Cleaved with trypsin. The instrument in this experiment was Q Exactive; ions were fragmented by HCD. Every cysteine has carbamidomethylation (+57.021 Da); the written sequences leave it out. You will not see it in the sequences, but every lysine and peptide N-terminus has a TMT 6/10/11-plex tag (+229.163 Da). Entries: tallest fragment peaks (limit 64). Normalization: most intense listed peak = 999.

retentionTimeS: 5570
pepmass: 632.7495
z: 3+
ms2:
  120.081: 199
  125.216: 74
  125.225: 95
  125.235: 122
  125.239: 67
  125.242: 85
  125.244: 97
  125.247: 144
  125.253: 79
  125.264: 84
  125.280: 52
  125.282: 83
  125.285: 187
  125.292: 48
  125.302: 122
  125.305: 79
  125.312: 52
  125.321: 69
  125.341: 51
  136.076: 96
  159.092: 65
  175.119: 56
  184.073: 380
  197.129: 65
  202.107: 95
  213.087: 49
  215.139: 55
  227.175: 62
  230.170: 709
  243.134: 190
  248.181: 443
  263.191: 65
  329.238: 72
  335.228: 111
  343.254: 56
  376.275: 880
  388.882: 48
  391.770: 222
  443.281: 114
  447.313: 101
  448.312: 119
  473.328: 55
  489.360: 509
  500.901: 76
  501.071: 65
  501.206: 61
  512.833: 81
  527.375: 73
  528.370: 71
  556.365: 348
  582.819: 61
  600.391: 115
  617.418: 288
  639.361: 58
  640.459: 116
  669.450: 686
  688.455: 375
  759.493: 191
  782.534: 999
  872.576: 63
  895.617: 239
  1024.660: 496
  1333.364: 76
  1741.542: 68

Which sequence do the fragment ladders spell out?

The precursor, m/z 632.7495 with charge state 3+, has neutral mass 1895.227 Da.

y series, read from the C-terminus, beginning at water plus a proton (19.018):
y1 376.275: +357.257 = K(+229.16)
y2 489.360: +113.085 = L/I
y3 617.418: +128.058 = Q
y4 688.455: +71.037 = A
y5 759.493: +71.038 = A
y6 872.576: +113.083 = L/I
From: last y ion; to: whole peptide (MH+); difference: 1023.66 = an open gap

For the b series, read from the N-terminus and start from a proton (1.007):
b1 329.238: +328.231 = V with the terminal +229.16
b2 443.281: +114.043 = N
b3 556.365: +113.084 = L/I
b4 669.450: +113.085 = L/I
b5 782.534: +113.084 = L/I
b6 895.617: +113.083 = L/I
b7 1024.660: +129.043 = E

VNILLLELAAQIK is the matched peptide, and its calculated mass is 1895.223 Da. Caveat: nothing in these steps tells L from I.

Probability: 99%
Fragment annotation: LE-CO internal at 215.14; IL internal at 227.18; intact tag at 230.17; LE internal at 243.13; b1 at 329.24; y1 at 376.28; b2 at 443.28; y2 at 489.36; a3 at 528.37; b3 at 556.37; y3-NH3 at 600.39; y3 at 617.42; b4 at 669.45; y4 at 688.46; y5 at 759.49; b5 at 782.53; y6 at 872.58; b6 at 895.62; b7 at 1024.66